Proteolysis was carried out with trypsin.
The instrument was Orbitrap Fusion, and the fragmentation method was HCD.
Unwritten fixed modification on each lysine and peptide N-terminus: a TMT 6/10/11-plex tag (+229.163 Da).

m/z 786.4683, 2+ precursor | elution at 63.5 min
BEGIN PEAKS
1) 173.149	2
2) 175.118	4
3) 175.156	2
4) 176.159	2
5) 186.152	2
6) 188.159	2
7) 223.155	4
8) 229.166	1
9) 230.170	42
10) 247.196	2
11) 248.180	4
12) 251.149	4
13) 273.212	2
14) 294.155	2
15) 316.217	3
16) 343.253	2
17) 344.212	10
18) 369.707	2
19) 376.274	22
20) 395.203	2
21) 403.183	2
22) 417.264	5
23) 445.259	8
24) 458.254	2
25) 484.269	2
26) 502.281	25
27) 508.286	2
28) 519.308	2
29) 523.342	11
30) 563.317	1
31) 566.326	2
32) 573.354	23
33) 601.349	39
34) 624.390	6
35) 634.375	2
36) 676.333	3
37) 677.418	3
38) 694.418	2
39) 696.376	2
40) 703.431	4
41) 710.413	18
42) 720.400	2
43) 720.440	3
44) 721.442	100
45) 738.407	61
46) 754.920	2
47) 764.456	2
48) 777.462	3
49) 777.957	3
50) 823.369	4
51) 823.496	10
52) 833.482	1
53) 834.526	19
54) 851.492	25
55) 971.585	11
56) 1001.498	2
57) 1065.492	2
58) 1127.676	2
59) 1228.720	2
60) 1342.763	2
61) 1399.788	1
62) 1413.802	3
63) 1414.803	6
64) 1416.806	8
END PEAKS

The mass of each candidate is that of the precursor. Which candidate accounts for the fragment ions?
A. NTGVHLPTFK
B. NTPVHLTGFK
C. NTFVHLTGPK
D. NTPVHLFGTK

The answer is A.

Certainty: 99%
Marked peaks: {"721.442": "y4", "738.407": "b5", "230.170": "tag ion", "601.349": "b4", "851.492": "b6", "502.281": "b3", "573.354": "a4", "376.274": "y1", "834.526": "y5", "710.413": "a5", "523.342": "y2", "971.585": "y6", "344.212": "b1", "823.496": "a6", "445.259": "b2", "624.390": "y3", "417.264": "a2", "703.431": "y4-H2O", "223.155": "int HL-CO", "251.149": "int HL", "777.957": "prec-NH3++", "777.462": "prec-H2O++", "316.217": "a1", "720.400": "b5-H2O", "1127.676": "y8", "395.203": "int TGVH", "294.155": "int GVH", "1228.720": "y9", "369.707": "b5++", "484.269": "b3-H2O", "833.482": "b6-H2O"}